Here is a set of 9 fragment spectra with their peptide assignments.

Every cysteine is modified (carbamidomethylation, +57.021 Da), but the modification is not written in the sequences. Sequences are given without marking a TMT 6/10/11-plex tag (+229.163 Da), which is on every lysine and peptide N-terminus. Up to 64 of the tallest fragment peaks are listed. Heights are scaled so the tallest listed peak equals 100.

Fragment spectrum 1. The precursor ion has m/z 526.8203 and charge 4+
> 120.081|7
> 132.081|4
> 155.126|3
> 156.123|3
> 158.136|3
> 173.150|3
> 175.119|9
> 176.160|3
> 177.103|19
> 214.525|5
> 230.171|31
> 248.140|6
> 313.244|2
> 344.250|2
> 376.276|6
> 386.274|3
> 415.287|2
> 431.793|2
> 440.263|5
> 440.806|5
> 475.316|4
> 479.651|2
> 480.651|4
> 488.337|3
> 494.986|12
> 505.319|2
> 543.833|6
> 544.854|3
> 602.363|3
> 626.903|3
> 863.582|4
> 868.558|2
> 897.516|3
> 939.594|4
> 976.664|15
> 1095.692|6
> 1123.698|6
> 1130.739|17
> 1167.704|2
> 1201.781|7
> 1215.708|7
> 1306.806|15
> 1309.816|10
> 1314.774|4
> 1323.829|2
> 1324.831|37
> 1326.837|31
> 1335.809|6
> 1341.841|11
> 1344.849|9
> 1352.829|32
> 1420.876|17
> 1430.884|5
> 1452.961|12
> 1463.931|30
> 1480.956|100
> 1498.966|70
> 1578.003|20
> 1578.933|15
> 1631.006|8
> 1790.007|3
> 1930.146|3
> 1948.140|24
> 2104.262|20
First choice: KEVKEELSAVER [90%]
Modifications: only the fixed ones; Error: +0.6 ppm
Fragment matches: 175.119 is y(1) | 230.171 is tag ion | 1430.884 is b(6) | 1631.006 is b(8) | 1930.146 is b(11) | 2104.262 is p

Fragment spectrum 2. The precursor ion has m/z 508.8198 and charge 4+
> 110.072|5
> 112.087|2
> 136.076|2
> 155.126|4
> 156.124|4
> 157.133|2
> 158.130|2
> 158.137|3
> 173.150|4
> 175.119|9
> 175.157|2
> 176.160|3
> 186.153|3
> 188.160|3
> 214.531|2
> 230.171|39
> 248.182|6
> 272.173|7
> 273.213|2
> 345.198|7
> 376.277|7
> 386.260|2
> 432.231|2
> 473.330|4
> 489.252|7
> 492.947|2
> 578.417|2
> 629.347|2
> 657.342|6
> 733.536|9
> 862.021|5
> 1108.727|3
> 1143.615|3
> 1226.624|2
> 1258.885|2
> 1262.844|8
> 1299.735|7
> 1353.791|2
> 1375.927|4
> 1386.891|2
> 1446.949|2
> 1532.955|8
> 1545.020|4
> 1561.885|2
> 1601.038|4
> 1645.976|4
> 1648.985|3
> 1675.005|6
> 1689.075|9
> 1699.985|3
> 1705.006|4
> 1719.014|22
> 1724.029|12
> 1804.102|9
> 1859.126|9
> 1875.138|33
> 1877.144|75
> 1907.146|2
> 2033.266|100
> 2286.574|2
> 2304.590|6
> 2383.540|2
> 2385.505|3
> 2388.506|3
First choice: DSGPAIGKDKK [90%]
Modifications: only the fixed ones; Error: +0.1 ppm
Fragment matches: 230.171 is tag ion | 345.198 is b(1) | 376.277 is y(1) | 432.231 is b(2) | 489.252 is b(3) | 629.347 is a(5) | 657.342 is b(5) | 733.536 is y(2) | 1262.844 is y(5) | 1299.735 is b(9) | 1375.927 is y(6) | 1601.038 is y(9)

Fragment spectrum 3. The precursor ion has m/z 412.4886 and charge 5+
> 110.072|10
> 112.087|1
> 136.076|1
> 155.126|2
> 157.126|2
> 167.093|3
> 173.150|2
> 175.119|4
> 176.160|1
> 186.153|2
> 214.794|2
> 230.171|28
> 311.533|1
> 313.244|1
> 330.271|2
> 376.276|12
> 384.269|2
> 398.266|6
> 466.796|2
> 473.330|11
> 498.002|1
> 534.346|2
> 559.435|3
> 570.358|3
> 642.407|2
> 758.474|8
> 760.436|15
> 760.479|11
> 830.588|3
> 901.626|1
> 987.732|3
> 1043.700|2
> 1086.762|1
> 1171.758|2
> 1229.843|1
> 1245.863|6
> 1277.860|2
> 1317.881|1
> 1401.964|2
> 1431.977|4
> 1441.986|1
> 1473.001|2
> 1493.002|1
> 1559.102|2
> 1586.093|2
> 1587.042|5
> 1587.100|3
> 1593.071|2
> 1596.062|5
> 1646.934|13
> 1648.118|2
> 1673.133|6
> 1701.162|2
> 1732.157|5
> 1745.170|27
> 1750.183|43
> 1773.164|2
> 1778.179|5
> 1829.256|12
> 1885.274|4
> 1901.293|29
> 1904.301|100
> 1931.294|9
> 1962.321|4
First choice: KAKAAAKPK [90%]
Modifications: only the fixed ones; Error: +0.2 ppm
Fragment matches: 230.171 is tag ion | 376.276 is y(1) | 473.330 is y(2) | 559.435 is a(1) | 830.588 is y(3) | 901.626 is y(4) | 987.732 is a(3) | 1043.700 is y(6) | 1086.762 is b(4) | 1586.093 is b(7) | 1587.100 is b(7) iso1

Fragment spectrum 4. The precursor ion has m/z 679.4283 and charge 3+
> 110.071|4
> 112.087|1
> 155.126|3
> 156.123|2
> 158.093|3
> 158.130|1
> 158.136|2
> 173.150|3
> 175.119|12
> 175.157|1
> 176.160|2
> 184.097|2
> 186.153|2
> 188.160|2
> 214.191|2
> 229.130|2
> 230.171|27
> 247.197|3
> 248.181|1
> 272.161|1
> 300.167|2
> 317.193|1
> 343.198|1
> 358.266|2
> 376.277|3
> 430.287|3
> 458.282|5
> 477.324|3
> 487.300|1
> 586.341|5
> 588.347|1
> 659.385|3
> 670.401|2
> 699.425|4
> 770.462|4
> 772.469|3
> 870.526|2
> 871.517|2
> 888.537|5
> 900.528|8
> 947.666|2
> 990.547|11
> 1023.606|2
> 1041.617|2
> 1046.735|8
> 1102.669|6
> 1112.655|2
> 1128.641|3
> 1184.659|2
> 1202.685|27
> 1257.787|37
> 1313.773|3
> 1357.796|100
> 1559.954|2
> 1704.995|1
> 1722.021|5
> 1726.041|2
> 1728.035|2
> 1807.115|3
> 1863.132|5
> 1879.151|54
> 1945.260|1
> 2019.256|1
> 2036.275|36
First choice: CKQDVLKTK [90%]
Modifications: only the fixed ones; Error: -0.2 ppm
Fragment matches: 230.171 is tag ion | 358.266 is y(1)-18 | 376.277 is y(1) | 477.324 is y(2) | 947.666 is y(4) | 990.547 is b(4) | 1046.735 is y(5) | 1559.954 is b(7) | 2036.275 is p

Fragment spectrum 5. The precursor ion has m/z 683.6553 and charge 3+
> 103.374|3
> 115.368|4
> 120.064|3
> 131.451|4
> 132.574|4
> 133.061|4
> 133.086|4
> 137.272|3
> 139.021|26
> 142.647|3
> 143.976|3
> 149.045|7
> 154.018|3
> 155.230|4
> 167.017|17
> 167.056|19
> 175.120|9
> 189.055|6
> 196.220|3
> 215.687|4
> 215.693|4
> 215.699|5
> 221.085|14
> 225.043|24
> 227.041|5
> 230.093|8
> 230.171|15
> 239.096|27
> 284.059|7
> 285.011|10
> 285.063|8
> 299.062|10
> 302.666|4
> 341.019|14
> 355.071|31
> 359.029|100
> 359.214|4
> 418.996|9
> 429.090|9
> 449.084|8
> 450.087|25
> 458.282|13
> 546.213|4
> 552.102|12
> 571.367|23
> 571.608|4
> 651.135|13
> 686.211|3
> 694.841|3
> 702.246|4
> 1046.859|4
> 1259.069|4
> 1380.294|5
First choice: EVIIM[Oxidation]ATNCENCGHR [90%]
Modifications: oxidation on M5; Error: +0.0 ppm
Fragment matches: 175.120 is y(1) | 230.171 is tag ion | 359.214 is b(1) | 458.282 is b(2) | 571.367 is b(3)

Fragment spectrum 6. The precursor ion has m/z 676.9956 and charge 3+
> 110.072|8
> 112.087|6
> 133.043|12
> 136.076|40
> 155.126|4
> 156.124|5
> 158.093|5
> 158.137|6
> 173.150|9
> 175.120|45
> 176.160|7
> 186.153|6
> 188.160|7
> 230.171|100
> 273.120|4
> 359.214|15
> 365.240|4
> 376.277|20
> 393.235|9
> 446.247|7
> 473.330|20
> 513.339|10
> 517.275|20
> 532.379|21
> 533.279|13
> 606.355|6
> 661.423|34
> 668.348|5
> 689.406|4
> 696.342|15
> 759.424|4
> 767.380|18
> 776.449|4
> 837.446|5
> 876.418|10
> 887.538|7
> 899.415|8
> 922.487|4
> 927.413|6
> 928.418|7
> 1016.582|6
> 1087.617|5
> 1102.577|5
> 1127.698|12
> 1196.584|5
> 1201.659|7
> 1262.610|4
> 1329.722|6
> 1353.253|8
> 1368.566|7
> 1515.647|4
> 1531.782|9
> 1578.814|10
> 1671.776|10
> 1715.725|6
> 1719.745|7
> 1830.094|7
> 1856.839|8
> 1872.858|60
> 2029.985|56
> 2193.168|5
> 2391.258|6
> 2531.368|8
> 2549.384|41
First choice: ESSYACYYDEKR [99%]
Modifications: only the fixed ones; Error: -0.7 ppm
Fragment matches: 112.087 is immonium R-17 | 133.043 is immonium C(cam) | 136.076 is immonium Y | 158.093 is y(1)-17 | 175.120 is y(1) | 230.171 is tag ion | 359.214 is b(1) | 446.247 is b(2) | 532.379 is y(2) | 533.279 is b(3) | 661.423 is y(3) | 668.348 is a(4) | 696.342 is b(4) | 759.424 is y(4)-17 | 767.380 is b(5) | 776.449 is y(4) | 899.415 is a(6) | 922.487 is y(5)-17 | 927.413 is b(6) | 1102.577 is y(6) | 1262.610 is y(7) | 1368.566 is b(9)

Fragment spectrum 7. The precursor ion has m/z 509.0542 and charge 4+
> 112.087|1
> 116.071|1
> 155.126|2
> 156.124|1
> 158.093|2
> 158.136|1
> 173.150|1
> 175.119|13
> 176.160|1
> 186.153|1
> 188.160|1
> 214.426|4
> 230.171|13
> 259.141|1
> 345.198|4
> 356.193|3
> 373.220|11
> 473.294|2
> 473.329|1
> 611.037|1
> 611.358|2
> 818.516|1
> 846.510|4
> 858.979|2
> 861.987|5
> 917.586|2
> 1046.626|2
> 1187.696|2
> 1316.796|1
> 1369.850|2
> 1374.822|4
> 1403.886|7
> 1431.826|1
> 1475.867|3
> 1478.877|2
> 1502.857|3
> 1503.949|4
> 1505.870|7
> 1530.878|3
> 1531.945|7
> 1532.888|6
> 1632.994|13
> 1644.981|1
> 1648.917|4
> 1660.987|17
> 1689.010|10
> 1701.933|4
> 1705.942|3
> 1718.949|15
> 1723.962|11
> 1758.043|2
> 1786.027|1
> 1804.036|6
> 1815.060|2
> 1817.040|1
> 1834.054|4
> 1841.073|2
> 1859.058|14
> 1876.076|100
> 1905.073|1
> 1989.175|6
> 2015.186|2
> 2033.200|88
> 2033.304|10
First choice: DGSKVTKQEPTR [99%]
Modifications: only the fixed ones; Error: -0.4 ppm
Fragment matches: 112.087 is immonium R-17 | 158.093 is y(1)-17 | 175.119 is y(1) | 230.171 is tag ion | 259.141 is y(2)-17 | 345.198 is b(1) | 356.193 is y(3)-17 | 373.220 is y(3) | 473.294 is b(5)(2+) | 818.516 is a(4) | 846.510 is b(4) | 1046.626 is b(6) | 1187.696 is y(8) | 1403.886 is b(7) | 1503.949 is a(8) | 1531.945 is b(8) | 1632.994 is a(9) | 1660.987 is b(9) | 1689.010 is y(11) | 1758.043 is b(10) | 1841.073 is b(11)-18 | 2033.200 is p

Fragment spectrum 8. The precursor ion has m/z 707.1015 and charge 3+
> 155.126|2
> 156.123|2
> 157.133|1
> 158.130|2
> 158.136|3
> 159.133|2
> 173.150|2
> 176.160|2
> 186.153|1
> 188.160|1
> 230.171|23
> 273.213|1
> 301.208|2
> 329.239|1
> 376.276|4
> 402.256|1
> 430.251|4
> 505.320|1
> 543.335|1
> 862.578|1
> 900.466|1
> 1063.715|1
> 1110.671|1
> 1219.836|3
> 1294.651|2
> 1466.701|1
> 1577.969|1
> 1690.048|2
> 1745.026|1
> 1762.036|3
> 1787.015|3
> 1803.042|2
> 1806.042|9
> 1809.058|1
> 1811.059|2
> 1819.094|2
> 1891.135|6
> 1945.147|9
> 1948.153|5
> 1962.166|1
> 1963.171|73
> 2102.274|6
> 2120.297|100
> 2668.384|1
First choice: AELNNEKKEK [90%]
Modifications: only the fixed ones; Error: +0.3 ppm
Fragment matches: 230.171 is tag ion | 273.213 is a(1) | 301.208 is b(1) | 376.276 is y(1) | 402.256 is a(2) | 430.251 is b(2) | 505.320 is y(2) | 543.335 is b(3) | 862.578 is y(3) | 900.466 is b(6) | 1219.836 is y(4) | 1690.048 is y(8) | 1819.094 is y(9)

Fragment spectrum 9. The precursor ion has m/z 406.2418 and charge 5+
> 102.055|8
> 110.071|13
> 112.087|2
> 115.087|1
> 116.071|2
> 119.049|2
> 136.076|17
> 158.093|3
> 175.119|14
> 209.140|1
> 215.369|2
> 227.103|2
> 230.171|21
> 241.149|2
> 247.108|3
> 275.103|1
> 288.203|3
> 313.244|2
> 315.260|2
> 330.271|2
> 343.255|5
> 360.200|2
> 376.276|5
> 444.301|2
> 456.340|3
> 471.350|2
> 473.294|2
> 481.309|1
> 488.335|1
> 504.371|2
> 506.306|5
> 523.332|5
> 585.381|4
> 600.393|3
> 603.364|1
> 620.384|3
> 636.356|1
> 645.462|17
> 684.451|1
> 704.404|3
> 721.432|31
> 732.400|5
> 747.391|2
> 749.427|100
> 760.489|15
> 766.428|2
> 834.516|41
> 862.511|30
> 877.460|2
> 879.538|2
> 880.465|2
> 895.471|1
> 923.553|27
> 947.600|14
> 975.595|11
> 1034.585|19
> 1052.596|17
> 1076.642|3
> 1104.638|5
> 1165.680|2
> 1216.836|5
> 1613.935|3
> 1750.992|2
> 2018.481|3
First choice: HRPELIEYDKLR [99%]
Modifications: only the fixed ones; Error: -0.2 ppm
Fragment matches: 102.055 is immonium E | 110.071 is immonium H | 112.087 is immonium R-17 | 136.076 is immonium Y | 158.093 is y(1)-17 | 175.119 is y(1) | 227.103 is internal-PE | 230.171 is tag ion | 288.203 is y(2) | 471.350 is internal-KL | 473.294 is internal-DK | 506.306 is b(2)-17 | 523.332 is b(2) | 620.384 is b(3) | 636.356 is internal-YDK | 645.462 is y(3) | 704.404 is y(9)(2+) | 721.432 is a(4) | 732.400 is b(4)-17 | 749.427 is b(4) | 760.489 is y(4) | 834.516 is a(5) | 862.511 is b(5) | 923.553 is y(5) | 947.600 is a(6) | 975.595 is b(6) | 1034.585 is y(6)-18 | 1052.596 is y(6) | 1076.642 is a(7) | 1104.638 is b(7) | 1165.680 is y(7)

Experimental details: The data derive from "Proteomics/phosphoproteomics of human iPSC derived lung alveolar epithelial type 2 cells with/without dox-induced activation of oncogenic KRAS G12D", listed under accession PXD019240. Organism of origin: Homo sapiens. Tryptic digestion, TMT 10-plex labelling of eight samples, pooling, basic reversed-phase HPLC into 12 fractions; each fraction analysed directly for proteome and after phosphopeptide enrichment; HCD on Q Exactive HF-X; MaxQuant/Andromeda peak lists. The digesting enzyme was trypsin. Instrument: Q Exactive HF-X. The software merged each recognised isotope cluster into one peak at charge 1.